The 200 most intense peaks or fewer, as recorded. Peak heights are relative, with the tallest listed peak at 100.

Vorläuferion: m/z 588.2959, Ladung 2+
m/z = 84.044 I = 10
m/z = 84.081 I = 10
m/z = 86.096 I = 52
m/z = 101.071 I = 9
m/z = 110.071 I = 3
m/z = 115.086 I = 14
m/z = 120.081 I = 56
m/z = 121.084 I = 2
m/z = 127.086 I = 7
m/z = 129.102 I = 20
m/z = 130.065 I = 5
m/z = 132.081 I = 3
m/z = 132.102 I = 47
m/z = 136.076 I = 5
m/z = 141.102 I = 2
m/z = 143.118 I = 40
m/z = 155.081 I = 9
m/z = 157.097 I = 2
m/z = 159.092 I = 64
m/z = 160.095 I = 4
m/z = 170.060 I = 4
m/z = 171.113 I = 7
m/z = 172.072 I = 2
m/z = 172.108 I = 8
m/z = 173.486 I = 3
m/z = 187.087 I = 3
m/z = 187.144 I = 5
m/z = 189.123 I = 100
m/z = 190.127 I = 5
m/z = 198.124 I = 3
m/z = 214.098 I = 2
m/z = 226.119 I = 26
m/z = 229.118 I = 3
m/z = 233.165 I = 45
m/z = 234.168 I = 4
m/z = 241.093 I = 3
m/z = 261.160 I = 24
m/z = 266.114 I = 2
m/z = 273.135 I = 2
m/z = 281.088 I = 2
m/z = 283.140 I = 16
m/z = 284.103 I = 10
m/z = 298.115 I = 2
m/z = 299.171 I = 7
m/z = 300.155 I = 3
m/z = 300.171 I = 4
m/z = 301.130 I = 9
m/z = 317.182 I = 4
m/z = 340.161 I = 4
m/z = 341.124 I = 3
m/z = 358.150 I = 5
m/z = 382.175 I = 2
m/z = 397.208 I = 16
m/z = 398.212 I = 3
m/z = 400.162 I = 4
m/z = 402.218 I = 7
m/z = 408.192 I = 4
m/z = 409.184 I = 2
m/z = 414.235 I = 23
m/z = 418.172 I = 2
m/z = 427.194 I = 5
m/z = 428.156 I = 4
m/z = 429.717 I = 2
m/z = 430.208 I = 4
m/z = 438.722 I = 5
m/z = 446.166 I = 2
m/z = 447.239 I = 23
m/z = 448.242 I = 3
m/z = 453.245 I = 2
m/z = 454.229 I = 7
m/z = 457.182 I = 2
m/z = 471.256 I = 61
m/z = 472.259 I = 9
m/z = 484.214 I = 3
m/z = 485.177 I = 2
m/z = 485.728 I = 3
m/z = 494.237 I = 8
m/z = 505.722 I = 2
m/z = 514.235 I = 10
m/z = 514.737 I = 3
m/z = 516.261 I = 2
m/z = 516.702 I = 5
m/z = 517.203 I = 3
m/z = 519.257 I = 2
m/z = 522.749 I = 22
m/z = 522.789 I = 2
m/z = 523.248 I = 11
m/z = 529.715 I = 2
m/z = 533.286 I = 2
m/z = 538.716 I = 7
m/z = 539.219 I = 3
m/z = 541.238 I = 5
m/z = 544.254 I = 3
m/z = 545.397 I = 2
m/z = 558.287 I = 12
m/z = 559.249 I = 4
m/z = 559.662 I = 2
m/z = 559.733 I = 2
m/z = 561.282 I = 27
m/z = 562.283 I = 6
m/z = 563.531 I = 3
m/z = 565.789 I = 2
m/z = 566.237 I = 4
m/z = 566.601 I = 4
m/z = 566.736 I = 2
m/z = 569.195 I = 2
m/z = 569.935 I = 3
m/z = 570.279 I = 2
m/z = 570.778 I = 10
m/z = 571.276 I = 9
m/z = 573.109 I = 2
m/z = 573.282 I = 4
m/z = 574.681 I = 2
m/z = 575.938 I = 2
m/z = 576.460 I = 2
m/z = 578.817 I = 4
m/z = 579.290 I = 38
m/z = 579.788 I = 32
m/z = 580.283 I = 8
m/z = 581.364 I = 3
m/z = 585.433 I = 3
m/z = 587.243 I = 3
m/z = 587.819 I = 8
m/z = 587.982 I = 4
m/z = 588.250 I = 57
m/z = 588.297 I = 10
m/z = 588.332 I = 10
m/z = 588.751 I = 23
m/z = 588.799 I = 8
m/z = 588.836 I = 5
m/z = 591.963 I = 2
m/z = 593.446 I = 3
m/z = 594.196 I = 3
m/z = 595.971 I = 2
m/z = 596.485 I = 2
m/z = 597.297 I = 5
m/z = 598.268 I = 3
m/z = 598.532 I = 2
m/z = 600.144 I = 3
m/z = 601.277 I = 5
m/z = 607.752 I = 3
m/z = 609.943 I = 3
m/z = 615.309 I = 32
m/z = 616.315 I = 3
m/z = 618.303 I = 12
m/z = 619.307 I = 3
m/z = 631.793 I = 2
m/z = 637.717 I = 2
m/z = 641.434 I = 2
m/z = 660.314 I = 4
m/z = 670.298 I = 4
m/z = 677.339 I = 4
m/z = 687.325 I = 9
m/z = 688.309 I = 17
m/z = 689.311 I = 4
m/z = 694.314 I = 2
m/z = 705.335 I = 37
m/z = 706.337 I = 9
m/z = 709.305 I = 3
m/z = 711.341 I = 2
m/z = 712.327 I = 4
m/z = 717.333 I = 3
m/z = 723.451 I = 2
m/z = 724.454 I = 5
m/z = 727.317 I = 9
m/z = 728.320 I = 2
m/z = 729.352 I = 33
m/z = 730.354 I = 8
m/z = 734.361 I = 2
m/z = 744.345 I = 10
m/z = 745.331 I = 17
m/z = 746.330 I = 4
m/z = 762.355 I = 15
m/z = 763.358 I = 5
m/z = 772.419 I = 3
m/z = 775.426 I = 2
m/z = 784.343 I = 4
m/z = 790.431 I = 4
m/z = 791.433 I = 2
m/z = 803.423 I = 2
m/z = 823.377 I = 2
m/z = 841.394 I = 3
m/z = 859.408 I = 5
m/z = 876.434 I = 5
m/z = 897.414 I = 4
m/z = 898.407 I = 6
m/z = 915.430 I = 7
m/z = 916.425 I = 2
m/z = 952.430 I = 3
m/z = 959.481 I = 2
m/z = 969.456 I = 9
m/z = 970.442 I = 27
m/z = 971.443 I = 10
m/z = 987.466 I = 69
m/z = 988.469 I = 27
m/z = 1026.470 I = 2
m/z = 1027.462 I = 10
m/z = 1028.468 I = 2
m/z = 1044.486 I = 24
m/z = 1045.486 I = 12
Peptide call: FLWNGSGPQGL
Conf.: very high, 99%
Lower-ranked matches: none found
Modified residues: none; Elemental formula: C55H78N14O15; Monoisotopic mass: 1174.5771 Da; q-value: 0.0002; Source protein: ETS translocation variant 3 (ETV3, P41162); Location: 495-505; Organism: Homo sapiens; Precursor neutral mass: 1174.577 Da
Assignments: 84.04 = imm Q-NH3, 86.10 = imm L/I, 101.07 = imm Q, 120.08 = imm F, 121.08 = imm F isotope, 127.09 = int GP-CO, 132.10 = y1, 155.08 = int GP, 159.09 = imm W, 160.10 = imm W isotope, 171.11 = y2-H2O, 172.07 = int NG, 189.12 = y2, 190.13 = y2 isotope, 198.12 = int PQ-CO, 226.12 = int PQ, 233.17 = a2, 234.17 = a2 isotope, 261.16 = b2, 273.14 = int WN-CO, 283.14 = int GPQ, 299.17 = y3-H2O, 300.16 = y3-NH3, 300.17 = int LW, 301.13 = int WN, 317.18 = y3, 340.16 = int GPQG, 358.15 = int WNG, 397.21 = y4-NH3, 398.21 = y4-NH3 isotope, 414.24 = y4, 447.24 = b3, 448.24 = b3 isotope, 454.23 = y5-NH3, 471.26 = y5, 472.26 = y5 isotope, 533.29 = a4, 544.25 = b4-NH3, 558.29 = y6, 561.28 = b4, 562.28 = b4 isotope, 579.29 = precursor-H2O(2+), 579.79 = precursor-H2O(2+) isotope, 588.30 = precursor(2+), 588.80 = precursor(2+) isotope, 597.30 = y7-H2O, 601.28 = b5-NH3, 615.31 = y7, 616.32 = y7 isotope, 618.30 = b5, 619.31 = b5 isotope, 677.34 = a6, 687.33 = b6-H2O, 688.31 = b6-NH3, 689.31 = b6-NH3 isotope, 705.34 = b6, 706.34 = b6 isotope, 711.34 = y8-H2O, 712.33 = y8-NH3, 729.35 = y8, 730.35 = y8 isotope, 734.36 = a7, 744.35 = b7-H2O, 745.33 = b7-NH3, 746.33 = b7-NH3 isotope, 762.36 = b7, 763.36 = b7 isotope, 841.39 = b8-H2O, 859.41 = b8, 897.41 = y9-H2O, 898.41 = y9-NH3, 915.43 = y9, 969.46 = b9-H2O, 970.44 = b9-NH3, 971.44 = b9-NH3 isotope, 987.47 = b9, 988.47 = b9 isotope, 1026.47 = b10-H2O, 1027.46 = b10-NH3, 1028.47 = b10-NH3 isotope, 1044.49 = b10, 1045.49 = b10 isotope

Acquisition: Species of origin: Homo sapiens. Protease digestion: not performed. Acquisition details: instrument Orbitrap Fusion, fragmentation HCD.